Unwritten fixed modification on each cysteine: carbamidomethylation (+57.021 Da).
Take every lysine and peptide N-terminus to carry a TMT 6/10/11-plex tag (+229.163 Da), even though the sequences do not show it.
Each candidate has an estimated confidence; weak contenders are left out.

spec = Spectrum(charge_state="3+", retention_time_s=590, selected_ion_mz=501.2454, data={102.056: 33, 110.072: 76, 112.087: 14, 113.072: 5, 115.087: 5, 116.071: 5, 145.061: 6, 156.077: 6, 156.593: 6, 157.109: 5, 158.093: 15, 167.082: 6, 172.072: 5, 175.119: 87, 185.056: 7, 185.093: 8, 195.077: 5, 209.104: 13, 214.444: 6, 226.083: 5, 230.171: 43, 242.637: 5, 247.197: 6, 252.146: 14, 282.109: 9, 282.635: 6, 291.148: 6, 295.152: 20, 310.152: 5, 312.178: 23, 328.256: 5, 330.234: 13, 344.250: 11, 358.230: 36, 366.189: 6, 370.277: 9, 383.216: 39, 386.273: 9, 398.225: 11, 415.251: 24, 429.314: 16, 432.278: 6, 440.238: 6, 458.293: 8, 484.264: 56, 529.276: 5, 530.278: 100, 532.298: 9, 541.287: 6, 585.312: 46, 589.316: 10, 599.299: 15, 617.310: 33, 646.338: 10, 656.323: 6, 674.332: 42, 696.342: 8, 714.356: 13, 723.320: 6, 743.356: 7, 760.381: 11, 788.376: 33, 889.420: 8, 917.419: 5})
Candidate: QGDSGNETTAHR 0.99
Share of listed intensity explained: 81%
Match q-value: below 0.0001
Precursor neutral mass: 1500.714 Da
Fragment assignments: 175.12 y1+, 312.18 y2+, 156.59 y2++, 383.22 y3+, 484.26 y4+, 242.64 y4++, 585.31 y5+, 714.36 y6+, 358.23 b1+, 415.25 b2+, 530.28 b3+, 617.31 b4+, 674.33 b5+, 788.38 b6+, 917.42 b7+, 157.11 y1-H2O+, 158.09 y1-NH3+, 295.15 y2-NH3+, 366.19 y3-NH3+, 696.34 y6-H2O+, 398.23 b2-NH3+, 599.30 b4-H2O+, 656.32 b5-H2O+, 330.23 a1+, 589.32 a4+, 646.34 a5+, 760.38 a6+, 889.42 a7+, 145.06 internal-SG, 172.07 internal-GN, 209.10 internal-AH, 310.15 internal-TAH, 102.06 immonium E, 110.07 immonium H, 112.09 immonium R-NH3, 230.17 intact tag

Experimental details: The origin of the sample is Mus musculus. Recorded for this sample: material: skeletal muscle. Protease: trypsin. Mass spectrometer used: Q Exactive HF.